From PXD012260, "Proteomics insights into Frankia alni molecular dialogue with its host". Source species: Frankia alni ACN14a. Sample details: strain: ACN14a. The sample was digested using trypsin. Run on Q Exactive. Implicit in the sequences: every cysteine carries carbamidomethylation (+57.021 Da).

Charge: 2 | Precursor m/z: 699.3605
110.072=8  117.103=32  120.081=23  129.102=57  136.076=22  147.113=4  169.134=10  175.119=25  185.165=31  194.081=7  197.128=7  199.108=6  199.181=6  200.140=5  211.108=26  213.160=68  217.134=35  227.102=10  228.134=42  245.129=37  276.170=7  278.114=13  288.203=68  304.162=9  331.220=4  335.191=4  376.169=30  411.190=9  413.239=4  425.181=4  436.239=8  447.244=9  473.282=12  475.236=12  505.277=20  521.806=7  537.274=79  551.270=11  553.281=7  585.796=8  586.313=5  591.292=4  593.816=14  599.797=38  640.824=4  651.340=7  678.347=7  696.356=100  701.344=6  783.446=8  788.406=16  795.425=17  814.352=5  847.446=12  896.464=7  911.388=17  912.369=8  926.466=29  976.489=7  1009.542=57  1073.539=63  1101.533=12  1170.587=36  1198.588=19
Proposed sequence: VQPFMVPYTTSK
How sure: high
Elemental formula: C65H100N14O18S
Theoretical neutral mass: 1396.7061 Da
Mass error: +0.3 ppm
Bond coverage: 8 of 11
From protein: Carveol dehydrogenase ((+)-trans-carveol dehydrogenase) (CDH), NAD(P)-binding domain (FRAAL3338, Q0RKH6)
Position in protein: 150-161
Protein's organism: Frankia alni
Order not shown by the fragments: V1-Q2, P7-Y8, T10-S11
Fragment annotation:
120.08  Imm-F
129.10  y1-H2O
136.08  Imm-Y
147.11  y1
200.14  a2
211.11  b2-NH3
228.13  b2
335.19  y3
376.17  int. PFM
436.24  y4
475.24  int. PFMV
537.27  y9^2
585.80  y10^2
640.82  y11-H2O^2
678.35  y6-H2O
696.36  y6
795.43  y7
926.47  y8
1073.54  y9
1170.59  y10
Likely interfering peptide: FKGGYFPVPPTDHFTDLR (3+), giving y1 175.12, b2 276.17, y2 288.20, b5 553.28, y6 788.41, b8 896.46, y9 1101.53, y10 1198.59